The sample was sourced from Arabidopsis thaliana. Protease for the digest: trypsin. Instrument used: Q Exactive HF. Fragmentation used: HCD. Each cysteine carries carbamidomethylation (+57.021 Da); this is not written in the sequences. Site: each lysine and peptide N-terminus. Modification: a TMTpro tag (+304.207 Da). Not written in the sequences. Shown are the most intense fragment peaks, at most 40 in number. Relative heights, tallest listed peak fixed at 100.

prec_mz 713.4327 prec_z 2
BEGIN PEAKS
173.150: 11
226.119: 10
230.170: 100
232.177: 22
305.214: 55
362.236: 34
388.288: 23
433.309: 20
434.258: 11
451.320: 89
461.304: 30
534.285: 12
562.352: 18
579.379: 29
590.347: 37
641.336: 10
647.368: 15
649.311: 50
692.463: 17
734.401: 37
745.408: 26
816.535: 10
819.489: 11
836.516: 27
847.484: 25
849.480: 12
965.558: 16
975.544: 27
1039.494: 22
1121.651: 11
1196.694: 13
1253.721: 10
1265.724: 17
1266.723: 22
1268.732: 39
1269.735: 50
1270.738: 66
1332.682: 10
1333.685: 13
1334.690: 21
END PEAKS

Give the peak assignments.
451.320: y1 +K
579.379: y2 +Q
692.463: y3 +L
836.516: y5 +GS
965.558: y6 +E
362.236: b1 +G
461.304: b2 +V
590.347: b3 +E
647.368: b4 +G
734.401: b5 +S
847.484: b6 +L
975.544: b7 +Q
819.489: y5-17
433.309: a2
562.352: a3
305.214: whole tag

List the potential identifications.
1) GVEGSLQK (0.99)

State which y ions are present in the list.
y1, y2, y3, y5 and y6.

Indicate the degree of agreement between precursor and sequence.
We calculate m/z 713.4315, so the error is +1.7 ppm.